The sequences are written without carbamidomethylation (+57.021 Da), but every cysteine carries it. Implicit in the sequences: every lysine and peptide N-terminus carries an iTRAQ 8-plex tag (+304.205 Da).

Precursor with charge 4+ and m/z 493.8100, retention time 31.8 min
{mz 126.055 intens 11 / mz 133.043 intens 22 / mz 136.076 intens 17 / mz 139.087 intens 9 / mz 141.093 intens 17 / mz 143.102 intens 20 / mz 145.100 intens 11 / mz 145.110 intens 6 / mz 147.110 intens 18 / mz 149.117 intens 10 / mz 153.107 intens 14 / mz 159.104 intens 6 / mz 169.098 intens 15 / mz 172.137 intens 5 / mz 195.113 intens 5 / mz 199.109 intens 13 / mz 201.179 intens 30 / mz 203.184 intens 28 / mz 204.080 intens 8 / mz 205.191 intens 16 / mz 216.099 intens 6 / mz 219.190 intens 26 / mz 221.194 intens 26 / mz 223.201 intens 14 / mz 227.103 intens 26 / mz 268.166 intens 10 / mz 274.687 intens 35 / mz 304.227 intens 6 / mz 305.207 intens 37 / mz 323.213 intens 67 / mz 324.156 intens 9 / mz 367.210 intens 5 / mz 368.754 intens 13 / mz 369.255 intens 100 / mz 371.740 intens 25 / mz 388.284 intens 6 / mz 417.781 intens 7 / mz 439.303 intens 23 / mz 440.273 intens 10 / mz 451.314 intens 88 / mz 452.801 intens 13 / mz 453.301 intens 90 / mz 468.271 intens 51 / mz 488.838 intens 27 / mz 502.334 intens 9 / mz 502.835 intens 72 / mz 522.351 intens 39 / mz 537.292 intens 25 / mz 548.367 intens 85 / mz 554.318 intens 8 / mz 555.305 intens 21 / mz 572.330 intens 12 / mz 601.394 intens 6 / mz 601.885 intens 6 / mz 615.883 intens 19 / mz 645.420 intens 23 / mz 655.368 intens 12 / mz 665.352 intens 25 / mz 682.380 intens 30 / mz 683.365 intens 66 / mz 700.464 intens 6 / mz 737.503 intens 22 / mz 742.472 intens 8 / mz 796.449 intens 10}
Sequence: KPAVPEPPPK, 0.99
Elemental formula: C71[13C]21H154N21[15N]3O22; Precursor mass error: -8.9 ppm; Share of listed intensity explained: 48%; Bonds covered: 8 of 9; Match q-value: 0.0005; Stretches of unproven order: P5-E6
Interpreted peaks:
{mz 126.055 intens 11 "none" / mz 133.043 intens 22 "none" / mz 136.076 intens 17 "none" / mz 139.087 intens 9 "none" / mz 141.093 intens 17 "none" / mz 143.102 intens 20 "none" / mz 145.100 intens 11 "none" / mz 145.110 intens 6 "none" / mz 147.110 intens 18 "none" / mz 149.117 intens 10 "none" / mz 153.107 intens 14 "none" / mz 159.104 intens 6 "none" / mz 169.098 intens 15 "int PA" / mz 172.137 intens 5 "none" / mz 195.113 intens 5 "int PP" / mz 199.109 intens 13 "none" / mz 201.179 intens 30 "none" / mz 203.184 intens 28 "none" / mz 204.080 intens 8 "none" / mz 205.191 intens 16 "none" / mz 216.099 intens 6 "none" / mz 219.190 intens 26 "none" / mz 221.194 intens 26 "none" / mz 223.201 intens 14 "none" / mz 227.103 intens 26 "int PE" / mz 268.166 intens 10 "none" / mz 274.687 intens 35 "y2++" / mz 304.227 intens 6 "none" / mz 305.207 intens 37 "intact tag" / mz 323.213 intens 67 "y3++" / mz 324.156 intens 9 "none" / mz 367.210 intens 5 "none" / mz 368.754 intens 13 "none" / mz 369.255 intens 100 "b1++" / mz 371.740 intens 25 "y4++" / mz 388.284 intens 6 "none" / mz 417.781 intens 7 "b2++" / mz 439.303 intens 23 "none" / mz 440.273 intens 10 "none" / mz 451.314 intens 88 "y1" / mz 452.801 intens 13 "none" / mz 453.301 intens 90 "b3++" / mz 468.271 intens 51 "none" / mz 488.838 intens 27 "none" / mz 502.334 intens 9 "none" / mz 502.835 intens 72 "b4++" / mz 522.351 intens 39 "none" / mz 537.292 intens 25 "none" / mz 548.367 intens 85 "y2" / mz 554.318 intens 8 "none" / mz 555.305 intens 21 "none" / mz 572.330 intens 12 "none" / mz 601.394 intens 6 "none" / mz 601.885 intens 6 "none" / mz 615.883 intens 19 "b6++" / mz 645.420 intens 23 "y3" / mz 655.368 intens 12 "none" / mz 665.352 intens 25 "none" / mz 682.380 intens 30 "none" / mz 683.365 intens 66 "none" / mz 700.464 intens 6 "none" / mz 737.503 intens 22 "b1" / mz 742.472 intens 8 "y4" / mz 796.449 intens 10 "none"}

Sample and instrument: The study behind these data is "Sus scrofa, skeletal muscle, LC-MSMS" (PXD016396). This sample is of Sus scrofa domesticus origin. Experimental condition: run type: fraction series; strain: Duroc x Landrace x Large White crossbred; material: longissimus dorsi skeletal muscle; multiplexed diets: control (1.31% lysine), lysine deficiency (0.83% lysine), lysine rescue, pooled reference; fraction: 14. The peptides come from proteins digested with trypsin. Note that the data were acquired on Orbitrap Fusion with HCD fragmentation.